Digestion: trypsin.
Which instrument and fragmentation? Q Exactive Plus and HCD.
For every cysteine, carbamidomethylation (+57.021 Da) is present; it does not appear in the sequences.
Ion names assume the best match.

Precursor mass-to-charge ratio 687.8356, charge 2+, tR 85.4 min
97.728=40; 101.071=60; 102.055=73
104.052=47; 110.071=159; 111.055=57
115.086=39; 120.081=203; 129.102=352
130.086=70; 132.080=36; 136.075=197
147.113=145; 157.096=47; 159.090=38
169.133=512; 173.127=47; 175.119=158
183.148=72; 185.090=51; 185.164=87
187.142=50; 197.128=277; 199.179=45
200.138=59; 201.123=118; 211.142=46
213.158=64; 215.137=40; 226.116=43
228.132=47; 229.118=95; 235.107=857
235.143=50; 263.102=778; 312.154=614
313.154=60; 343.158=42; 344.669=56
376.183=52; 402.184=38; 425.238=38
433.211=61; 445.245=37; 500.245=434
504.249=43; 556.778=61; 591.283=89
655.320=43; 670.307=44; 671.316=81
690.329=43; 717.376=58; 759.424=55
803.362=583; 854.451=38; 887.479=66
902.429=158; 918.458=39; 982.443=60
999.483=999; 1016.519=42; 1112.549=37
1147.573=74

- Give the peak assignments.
  120.081 imm. F
157.096 int PS-CO
169.133 int PV-CO
175.119 y1
183.148 int LP-CO
185.090 int PS
197.128 int PV
211.142 int LP
235.107 a2
263.102 b2
312.154 int PVD
343.158 int PSAS
344.669 y7^2+
376.183 b3
402.184 y8^2+
425.238 int LPVD
433.211 y4
500.245 y10^2+
504.249 y5
556.778 y11^2+
591.283 y6
671.316 y7-NH3
803.362 y8
902.429 y9
982.443 y10-NH3
999.483 y10
1112.549 y11

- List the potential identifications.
  DFLPVDPSASNGR - high, 99%